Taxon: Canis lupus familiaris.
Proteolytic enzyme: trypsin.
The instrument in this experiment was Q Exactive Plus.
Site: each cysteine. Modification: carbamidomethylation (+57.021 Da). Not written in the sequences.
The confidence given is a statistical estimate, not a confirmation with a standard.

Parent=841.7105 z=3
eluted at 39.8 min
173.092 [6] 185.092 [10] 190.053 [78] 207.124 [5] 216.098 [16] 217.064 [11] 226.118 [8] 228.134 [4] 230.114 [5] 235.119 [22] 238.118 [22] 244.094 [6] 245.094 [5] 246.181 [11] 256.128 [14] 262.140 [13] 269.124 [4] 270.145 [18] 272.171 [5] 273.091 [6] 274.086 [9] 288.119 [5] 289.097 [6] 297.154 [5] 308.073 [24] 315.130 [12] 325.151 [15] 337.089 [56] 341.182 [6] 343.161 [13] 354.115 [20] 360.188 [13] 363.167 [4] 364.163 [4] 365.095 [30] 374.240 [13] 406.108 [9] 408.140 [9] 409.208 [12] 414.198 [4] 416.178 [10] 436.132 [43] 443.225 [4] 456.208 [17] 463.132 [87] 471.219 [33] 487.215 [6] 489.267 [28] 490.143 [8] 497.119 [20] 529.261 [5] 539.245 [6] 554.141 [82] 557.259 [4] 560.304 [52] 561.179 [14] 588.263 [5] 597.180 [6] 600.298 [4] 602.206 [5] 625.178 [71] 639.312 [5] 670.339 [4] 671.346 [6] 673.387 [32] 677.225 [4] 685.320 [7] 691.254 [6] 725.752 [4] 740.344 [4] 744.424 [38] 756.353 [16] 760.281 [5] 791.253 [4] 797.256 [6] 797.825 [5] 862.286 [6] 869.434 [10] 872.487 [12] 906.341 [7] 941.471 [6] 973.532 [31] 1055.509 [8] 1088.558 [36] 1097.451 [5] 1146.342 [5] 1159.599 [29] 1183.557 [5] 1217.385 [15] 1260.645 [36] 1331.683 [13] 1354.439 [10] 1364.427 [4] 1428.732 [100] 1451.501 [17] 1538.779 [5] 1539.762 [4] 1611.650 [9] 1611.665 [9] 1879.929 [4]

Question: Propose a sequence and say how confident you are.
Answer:
1. [Acetyl]-M[Oxidation]M[Oxidation]CGAPSASQPATADTQAIADQVK [firm, 99%]

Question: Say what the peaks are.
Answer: 173.092: internal AT, 185.092: internal PS, 190.053: b(1), 216.098: internal SQ, 226.118: internal QP, 228.134: internal QV, 230.114: internal TQ, 238.118: internal APS-H2O, 244.094: internal DQ, 246.181: y(2), 256.128: internal APS, 270.145: internal PAT, 273.091: b(2)-CH4SO, 288.119: internal TAD, 289.097: internal CGA, 297.154: internal QPA, 308.073: internal M[Oxidation]C, 315.130: internal ADQ, 337.089: b(2), 341.182: internal PATA, 343.161: internal DQV, 365.095: internal M[Oxidation]CG, 374.240: y(3), 414.198: internal ADQV, 416.178: internal ADTQ, 436.132: internal M[Oxidation]CGA, 456.208: internal PATAD, 471.219: internal PSASQ, 489.267: y(4), 490.143: b(4)-CH4SO, 497.119: b(3), 554.141: b(4), 557.259: internal PATADT, 560.304: y(5), 561.179: b(5)-CH4SO, 597.180: a(5), 625.178: b(5), 673.387: y(6), 744.424: y(7), 791.253: b(7)-H2O, 862.286: b(8)-H2O, 872.487: y(8), 941.471: y(19)-NH3^2+, 973.532: y(9), 1088.558: y(10), 1159.599: y(11), 1260.645: y(12), 1331.683: y(13), 1428.732: y(14), 1538.779: y(15)-H2O, 1539.762: y(15)-NH3

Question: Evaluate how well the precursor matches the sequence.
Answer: Theoretical m/z = 841.7102, thus error = +0.4 ppm.